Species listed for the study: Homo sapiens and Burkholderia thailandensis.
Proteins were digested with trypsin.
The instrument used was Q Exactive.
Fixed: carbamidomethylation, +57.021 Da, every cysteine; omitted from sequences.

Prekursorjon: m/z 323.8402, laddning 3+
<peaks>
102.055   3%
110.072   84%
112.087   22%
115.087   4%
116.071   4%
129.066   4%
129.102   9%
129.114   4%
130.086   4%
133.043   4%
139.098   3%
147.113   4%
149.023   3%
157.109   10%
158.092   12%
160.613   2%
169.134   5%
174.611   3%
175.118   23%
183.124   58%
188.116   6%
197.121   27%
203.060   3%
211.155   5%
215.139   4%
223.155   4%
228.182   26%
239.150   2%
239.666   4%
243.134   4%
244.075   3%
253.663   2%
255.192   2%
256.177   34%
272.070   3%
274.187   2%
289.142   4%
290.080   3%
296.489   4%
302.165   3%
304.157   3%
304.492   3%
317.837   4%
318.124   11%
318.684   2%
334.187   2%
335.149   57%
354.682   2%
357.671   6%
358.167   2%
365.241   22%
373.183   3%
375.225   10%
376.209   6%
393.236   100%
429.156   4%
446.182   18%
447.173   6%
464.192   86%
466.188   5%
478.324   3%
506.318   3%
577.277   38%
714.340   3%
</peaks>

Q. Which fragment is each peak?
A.
102.055 → imm. E
110.072 → imm. H
112.087 → imm. R-NH3
129.114 → a1
133.043 → imm. C(cam)
157.109 → y1-H2O
158.092 → y1-NH3
175.118 → y1
188.116 → b3-H2O²⁺
197.121 → b3²⁺
215.139 → internal-IE-CO
228.182 → a2
239.150 → b2-NH3
243.134 → internal-IE
253.663 → b4²⁺
256.177 → b2
272.070 → internal-EC-H2O
289.142 → y4²⁺
290.080 → internal-EC
317.837 → p-H2O³⁺
318.124 → y2-NH3
335.149 → y2
357.671 → y5²⁺
365.241 → a3
375.225 → b3-H2O
376.209 → b3-NH3
393.236 → b3
446.182 → y3-H2O
464.192 → y3
478.324 → a4
506.318 → b4
577.277 → y4
714.340 → y5

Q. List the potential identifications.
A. RVHIECR - almost certain

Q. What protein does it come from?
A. Large ribosomal subunit protein uL2 (rplB, Q2SU30, Burkholderia thailandensis), residues 183 to 189.

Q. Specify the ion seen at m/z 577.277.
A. Ion: y4. m/z: 577.277. Corresponds to the last 4 residues (IECR), charge 1+.

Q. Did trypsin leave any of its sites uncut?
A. Cleavage was missed after R1, for a total of 1.